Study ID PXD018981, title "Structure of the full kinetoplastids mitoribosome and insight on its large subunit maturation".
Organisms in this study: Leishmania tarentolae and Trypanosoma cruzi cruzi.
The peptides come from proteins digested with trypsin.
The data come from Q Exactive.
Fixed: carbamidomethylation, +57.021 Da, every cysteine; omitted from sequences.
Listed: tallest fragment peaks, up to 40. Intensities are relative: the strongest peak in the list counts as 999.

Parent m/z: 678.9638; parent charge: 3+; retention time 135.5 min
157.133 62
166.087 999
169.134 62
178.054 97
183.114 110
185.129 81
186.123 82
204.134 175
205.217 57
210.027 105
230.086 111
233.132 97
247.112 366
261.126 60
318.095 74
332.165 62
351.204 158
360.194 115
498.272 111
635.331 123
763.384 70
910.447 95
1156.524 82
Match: VM(ox)LASDDMDMFQHFFGK (confidence 0.99)
PTMs: oxidation on M2 | Precursor error: +0.5 ppm | Explained intensity: 48% | Protein match: Uncharacterized protein (LtaPh_2409100, A0A640KI98) | Position in protein: 301-317 | Taxon: Leishmania tarentolae | Measured neutral mass: 2033.870 Da
Ion assignments:
157.133 62 unassigned
166.087 999 unassigned
169.134 62 unassigned
178.054 97 unassigned
183.114 110 b2-CH4SO
185.129 81 unassigned
186.123 82 y2-H2O
204.134 175 y2
205.217 57 unassigned
210.027 105 unassigned
230.086 111 unassigned
233.132 97 unassigned
247.112 366 b2
261.126 60 unassigned
318.095 74 internal-SDD
332.165 62 internal-M(ox)LA
351.204 158 y3
360.194 115 b3
498.272 111 y4
635.331 123 y5
763.384 70 y6
910.447 95 y7
1156.524 82 y9